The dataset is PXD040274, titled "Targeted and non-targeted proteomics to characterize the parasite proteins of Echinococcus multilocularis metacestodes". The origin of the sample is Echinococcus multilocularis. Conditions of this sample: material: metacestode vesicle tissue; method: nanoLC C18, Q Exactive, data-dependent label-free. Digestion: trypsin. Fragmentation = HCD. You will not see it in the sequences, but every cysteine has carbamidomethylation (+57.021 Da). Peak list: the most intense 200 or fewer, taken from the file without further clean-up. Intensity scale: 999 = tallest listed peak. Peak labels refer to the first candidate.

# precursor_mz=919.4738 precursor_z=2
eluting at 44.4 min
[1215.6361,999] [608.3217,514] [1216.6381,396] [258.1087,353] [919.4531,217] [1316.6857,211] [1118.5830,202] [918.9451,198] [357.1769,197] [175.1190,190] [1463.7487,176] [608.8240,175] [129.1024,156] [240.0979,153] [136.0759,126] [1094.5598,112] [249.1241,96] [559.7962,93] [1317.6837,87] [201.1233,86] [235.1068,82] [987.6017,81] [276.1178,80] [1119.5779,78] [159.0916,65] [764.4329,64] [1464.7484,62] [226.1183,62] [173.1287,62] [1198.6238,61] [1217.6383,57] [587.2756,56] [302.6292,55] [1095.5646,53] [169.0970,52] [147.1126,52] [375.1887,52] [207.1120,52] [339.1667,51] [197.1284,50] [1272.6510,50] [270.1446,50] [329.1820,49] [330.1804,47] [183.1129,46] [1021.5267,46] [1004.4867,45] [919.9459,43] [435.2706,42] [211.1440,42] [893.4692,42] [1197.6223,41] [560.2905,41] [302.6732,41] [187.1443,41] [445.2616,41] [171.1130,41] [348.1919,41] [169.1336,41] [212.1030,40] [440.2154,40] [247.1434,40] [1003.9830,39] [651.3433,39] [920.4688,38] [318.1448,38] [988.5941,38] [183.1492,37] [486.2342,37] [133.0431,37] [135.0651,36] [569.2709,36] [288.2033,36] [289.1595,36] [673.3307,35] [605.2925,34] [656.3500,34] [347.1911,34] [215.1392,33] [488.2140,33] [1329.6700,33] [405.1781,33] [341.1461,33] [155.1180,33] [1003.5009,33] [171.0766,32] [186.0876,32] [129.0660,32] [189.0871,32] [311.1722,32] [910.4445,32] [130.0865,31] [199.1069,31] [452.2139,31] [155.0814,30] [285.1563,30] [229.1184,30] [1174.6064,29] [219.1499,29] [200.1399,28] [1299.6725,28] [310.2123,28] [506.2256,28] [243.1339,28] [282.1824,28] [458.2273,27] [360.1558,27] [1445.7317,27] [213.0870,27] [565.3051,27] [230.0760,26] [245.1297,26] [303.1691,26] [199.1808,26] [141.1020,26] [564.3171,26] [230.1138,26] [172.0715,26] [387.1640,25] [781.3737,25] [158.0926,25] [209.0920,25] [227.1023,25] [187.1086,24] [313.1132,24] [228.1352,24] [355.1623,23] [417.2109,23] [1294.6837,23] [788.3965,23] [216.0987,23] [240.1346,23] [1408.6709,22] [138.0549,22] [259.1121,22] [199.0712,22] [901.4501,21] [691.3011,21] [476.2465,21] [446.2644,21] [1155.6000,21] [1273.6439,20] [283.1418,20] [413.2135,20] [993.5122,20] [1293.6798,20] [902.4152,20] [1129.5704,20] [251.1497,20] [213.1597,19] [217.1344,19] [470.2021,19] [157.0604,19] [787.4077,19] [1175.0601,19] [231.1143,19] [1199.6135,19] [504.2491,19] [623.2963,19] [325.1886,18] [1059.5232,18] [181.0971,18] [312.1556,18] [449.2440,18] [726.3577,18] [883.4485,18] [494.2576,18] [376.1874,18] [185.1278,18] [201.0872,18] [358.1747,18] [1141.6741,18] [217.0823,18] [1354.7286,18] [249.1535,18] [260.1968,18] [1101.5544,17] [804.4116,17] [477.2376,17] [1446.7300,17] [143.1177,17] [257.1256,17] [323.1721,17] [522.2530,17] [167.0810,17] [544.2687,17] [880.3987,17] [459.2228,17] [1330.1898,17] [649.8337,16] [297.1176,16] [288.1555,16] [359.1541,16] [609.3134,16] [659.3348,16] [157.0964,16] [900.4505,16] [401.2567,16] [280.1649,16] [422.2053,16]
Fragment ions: y(10) (1215.64), y(10)^2 (608.32), y(10) 13C (1216.64), b(3)-H2O (258.11), y(11) (1316.69), y(9) (1118.58), b(4)-H2O (357.18), y(1) (175.12), y(12) (1463.75), y(10)^2 13C (608.82), FT internal (249.12), y(9)^2 (559.80), y(11) 13C (1317.68), TV internal (201.12), b(3) (276.12), y(9) 13C (1119.58), y(6) (764.43), y(12) 13C (1464.75), PQ internal (226.12), TV-CO internal (173.13), y(10)-H2O 13C (1198.62), y(10) 13C2 (1217.64), b(4) (375.19), STV-H2O internal (270.14), TVF-H2O internal (330.18), TV-H2O internal (183.11), y(8) (1021.53), y(3) (435.27), y(7) (893.47), y(10)-H2O (1197.62), TP-CO internal (171.11), TVF internal (348.19), VF internal (247.14), y(5) (651.34), y(2) (288.20), b(6)-H2O (605.29), a(4) (347.19), EL-CO internal (215.14), ST-H2O internal (171.08), ST internal (189.09), TP internal (199.11), PPQE internal (452.21), VF-CO internal (219.15), EL internal (243.13), QELS internal (458.23), y(12)-H2O (1445.73), y(4) (564.32), y(1)-NH3 (158.09), PQE internal (355.16), b(3)-H2O 13C (259.11), SE-H2O internal (199.07), b(2)-H2O (157.06), FT-H2O internal (231.11), b(5)-H2O (504.25), b(6) (623.30), TP-H2O internal (181.10), a(5) (494.26), SE internal (217.08), y(9)-NH3 (1101.55), LSEF internal (477.24), y(12)-H2O 13C (1446.73), PPQ internal (323.17), b(5) (522.25), y(11)-H2O^2 (649.83), STV internal (288.16)
Assignment: SSTVFTPPQELSEFLR
Chance of being right: 98%
PTMs: none; Formula: C83H128N20O27; Error: +4.0 ppm; Bonds covered: 13 of 15; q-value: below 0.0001